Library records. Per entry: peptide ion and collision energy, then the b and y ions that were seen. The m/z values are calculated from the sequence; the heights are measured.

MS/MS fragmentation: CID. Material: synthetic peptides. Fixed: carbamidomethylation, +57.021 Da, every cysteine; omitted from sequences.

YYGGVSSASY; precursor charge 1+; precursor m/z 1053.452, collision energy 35
327.134|36 "b2"
384.155|48 "b3"
427.182|24 "y4"
441.177|156 "b4"
514.214|205 "y5"
540.245|421 "b5"
613.283|96 "y6"
627.277|253 "b6"
670.304|108 "y7"
714.309|241 "b7"
727.326|505 "y8"
785.346|903 "b8"
872.378|999 "b9"
890.389|132 "y9"

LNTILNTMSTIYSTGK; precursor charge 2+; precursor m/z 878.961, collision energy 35
305.182|83 "y3"
329.182|139 "b3"
392.214|194 "y4"
442.266|194 "b4"
544.768|55 "y10^2+"
555.350|721 "b5"
658.332|55 "y12^2+"
668.361|194 "y6"
669.393|166 "b6"
714.874|55 "y13^2+"
765.398|278 "y14^2+"
769.409|250 "y7"
770.441|222 "b7"
822.419|139 "y15^2+"
856.441|943 "y8"
901.481|83 "b8"
987.482|500 "y9"
988.513|389 "b9"
1088.529|500 "y10"
1089.561|333 "b10"
1202.645|999 "b11"
1315.656|833 "y12"
1365.708|83 "b12"
1428.740|111 "y13"
1452.740|55 "b13"
1529.788|111 "y14"
1553.788|28 "b14"

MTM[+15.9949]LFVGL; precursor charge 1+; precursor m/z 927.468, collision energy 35
380.131|50 "b3"
435.260|30 "y4"
493.215|140 "b4"
548.344|90 "y5"
640.283|230 "b5"
695.380|110 "y6"
739.352|999 "b6"
796.373|290 "b7"

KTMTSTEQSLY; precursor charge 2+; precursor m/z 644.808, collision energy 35
182.081|20 "y1"
230.150|20 "b2"
275.139|10 "b5^2+"
295.165|90 "y2"
325.663|20 "b6^2+"
361.190|30 "b3"
382.197|30 "y3"
390.184|10 "b7^2+"
454.213|60 "b8^2+"
462.238|290 "b4"
497.729|140 "b9^2+"
510.256|90 "y4"
549.270|60 "b5"
554.271|999 "b10^2+"
650.318|40 "b6"
740.346|40 "y6"
779.360|110 "b7"
827.378|60 "y7"
907.419|110 "b8"
928.426|50 "y8"
994.451|140 "b9"
1059.466|20 "y9"
1107.535|210 "b10"

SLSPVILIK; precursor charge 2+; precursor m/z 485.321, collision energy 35
147.113|20 "y1"
201.123|350 "b2"
260.197|20 "y2"
288.155|180 "b3"
341.747|30 "y6^2+"
373.281|20 "y3"
385.208|320 "b4"
441.805|20 "y8^2+"
585.433|10 "y5"
597.361|10 "b6"
682.486|380 "y6"
710.445|10 "b7"
769.518|999 "y7"
823.529|40 "b8"

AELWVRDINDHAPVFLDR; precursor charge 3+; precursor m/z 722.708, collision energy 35
314.171|10 "b3"
373.713|20 "y6^2+"
403.230|10 "y3"
477.761|110 "y8^2+"
500.250|20 "b4"
535.275|30 "y9^2+"
550.298|50 "y4"
592.296|20 "y10^2+"
599.319|10 "b5"
606.804|20 "b10^2+"
649.367|210 "y5"
675.333|480 "b11^2+"
706.352|50 "y12^2+"
710.852|869 "b12^2+"
746.420|999 "y6"
755.420|20 "b6"
759.378|20 "b13^2+"
784.402|40 "y13^2+"
808.913|30 "b14^2+"
817.457|210 "y7"
833.937|30 "y14^2+"
870.447|140 "b7"
882.447|20 "b15^2+"
926.976|80 "y15^2+"
938.989|30 "b16^2+"
954.516|40 "y8"
983.531|90 "b8"
996.502|190 "b17^2+"
1069.542|10 "y9"
1097.574|30 "b9"
1212.601|170 "b10"
1420.697|30 "b12"

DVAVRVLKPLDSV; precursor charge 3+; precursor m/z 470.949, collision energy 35
215.103|100 "b2"
541.309|20 "b5"
563.353|30 "y10^2+"
598.872|999 "y11^2+"
603.864|40 "b11^2+"
647.380|60 "b12^2+"
648.406|60 "y12^2+"
753.462|20 "b7"

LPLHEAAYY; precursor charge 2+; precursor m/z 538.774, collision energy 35
182.081|330 "y1"
345.145|350 "y2"
416.182|30 "y3"
448.237|280 "b8^2+"
461.287|40 "b4"
482.232|90 "y8^2+"
487.219|10 "y4"
590.330|40 "b5"
616.261|10 "y5"
661.367|90 "b6"
732.404|519 "b7"
753.320|10 "y6"
866.404|20 "y7"
895.467|999 "b8"
963.457|30 "y8"

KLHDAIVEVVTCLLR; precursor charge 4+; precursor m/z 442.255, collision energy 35
175.119|61 "y1"
189.108|51 "b5^3+"
190.126|31 "b3^2+"
201.147|31 "y3^2+"
247.640|31 "b4^2+"
281.163|92 "y4^2+"
283.158|82 "b5^2+"
288.203|153 "y2"
331.686|724 "y5^2+"
335.862|20 "b9^3+"
339.700|112 "b6^2+"
368.885|428 "b10^3+"
379.245|31 "b3"
381.221|112 "y6^2+"
389.235|51 "b7^2+"
401.287|194 "y3"
402.568|652 "b11^3+"
430.755|41 "y7^2+"
453.756|82 "b8^2+"
455.911|41 "b12^3+"
494.272|122 "b4"
495.276|31 "y8^2+"
503.290|999 "b9^2+"
531.301|71 "b14^3+"
544.810|20 "y9^2+"
546.640|20 "y14^3+"
552.824|958 "b10^2+"
561.318|285 "y4"
565.309|31 "b5"
603.348|61 "b11^2+"
662.365|520 "y5"
678.393|10 "b6"
683.363|133 "b12^2+"
739.905|61 "b13^2+"
761.434|20 "y6"

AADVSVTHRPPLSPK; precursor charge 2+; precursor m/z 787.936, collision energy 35
244.166|60 "y2"
258.108|50 "b3"
331.198|60 "y3"
357.177|30 "b4"
397.748|10 "y7^2+"
444.209|40 "b5"
466.277|20 "y8^2+"
469.246|10 "b9^2+"
516.801|80 "y9^2+"
517.773|30 "b10^2+"
541.334|100 "y5"
543.277|40 "b6"
566.299|60 "b11^2+"
609.851|160 "y11^2+"
622.841|90 "b12^2+"
638.387|969 "y6"
644.325|70 "b7"
659.385|579 "y12^2+"
666.357|370 "b13^2+"
714.883|70 "b14^2+"
716.899|160 "y13^2+"
752.418|90 "y14^2+"
781.384|40 "b8"
794.488|130 "y7"
931.547|310 "y8"
937.485|999 "b9"
1032.595|400 "y9"
1034.538|30 "b10"
1131.591|90 "b11"
1218.695|170 "y11"
1244.675|100 "b12"
1331.707|70 "b13"
1428.759|30 "b14"

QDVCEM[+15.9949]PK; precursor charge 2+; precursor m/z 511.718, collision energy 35
244.093|110 "b2"
340.641|30 "y5^2+"
343.161|30 "b3"
390.175|40 "y6^2+"
391.201|100 "y3"
503.192|999 "b4"
520.244|70 "y4"
632.234|10 "b5"
680.274|120 "y5"
779.343|50 "y6"

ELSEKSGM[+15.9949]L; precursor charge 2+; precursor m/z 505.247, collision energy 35
243.134|276 "b2"
279.137|172 "y2"
294.155|103 "b5^2+"
336.159|172 "y3"
384.184|999 "y7^2+"
423.191|999 "y4"
439.700|551 "b8^2+"
440.726|448 "y8^2+"
459.209|69 "b4"
551.286|999 "y5"
587.304|34 "b5"
680.328|310 "y6"
767.360|999 "y7"
878.392|103 "b8"

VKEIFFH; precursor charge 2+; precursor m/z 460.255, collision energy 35
156.077|190 "y1"
228.171|220 "b2"
303.145|70 "y2"
346.674|10 "y5^2+"
357.213|120 "b3"
382.721|20 "b6^2+"
410.721|400 "y6^2+"
450.214|270 "y3"
470.297|50 "b4"
563.298|220 "y4"
617.366|50 "b5"
692.340|999 "y5"
764.434|150 "b6"
820.435|30 "y6"